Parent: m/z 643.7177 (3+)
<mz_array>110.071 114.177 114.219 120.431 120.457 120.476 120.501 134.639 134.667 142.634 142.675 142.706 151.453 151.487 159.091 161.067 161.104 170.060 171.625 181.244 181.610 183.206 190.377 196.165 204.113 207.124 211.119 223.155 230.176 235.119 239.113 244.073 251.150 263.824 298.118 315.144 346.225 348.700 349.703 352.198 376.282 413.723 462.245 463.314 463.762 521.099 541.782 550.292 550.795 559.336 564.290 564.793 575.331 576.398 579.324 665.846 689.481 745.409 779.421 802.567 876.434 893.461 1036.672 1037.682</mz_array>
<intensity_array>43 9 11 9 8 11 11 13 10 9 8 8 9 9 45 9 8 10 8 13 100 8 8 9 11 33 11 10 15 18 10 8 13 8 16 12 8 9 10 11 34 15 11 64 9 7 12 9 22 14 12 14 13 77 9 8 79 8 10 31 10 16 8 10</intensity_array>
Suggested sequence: WQTHLINPHIILSK[TMT6plex]
Match confidence: 0.99
Monoisotopic mass: 1928.1199 Da
Precursor error: +5.9 ppm
Protein's organism: Escherichia coli
Neutral mass: 1928.131 Da
Order taken from the database: W1-Q2, T3-I6, P8-H9
Identified fragments: 110.07 imm. H; 159.09 imm. W; 207.12 int PH-CO; 211.12 int TH-CO; 223.16 y(2)-H2O++; 235.12 int PH; 239.11 int TH; 251.15 int HL; 298.12 b(2)-NH3; 315.14 b(2); 352.20 int THL; 376.28 y(1); 462.25 int INPH; 463.31 y(2); 564.29 b(9)++; 564.79 b(9)++ iso1; 576.40 y(3); 689.48 y(4); 779.42 b(6); 802.57 y(5); 876.43 b(7)-NH3; 893.46 b(7); 1036.67 y(7); 1037.68 y(7) iso1

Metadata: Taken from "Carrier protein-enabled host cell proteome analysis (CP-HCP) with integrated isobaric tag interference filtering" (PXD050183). Species sampled: Escherichia coli. The sample: strain: DH5-alpha; material: cell lysate digest; medium: LB broth. For digestion, trypsin was used. These are HCD spectra acquired on Orbitrap Fusion.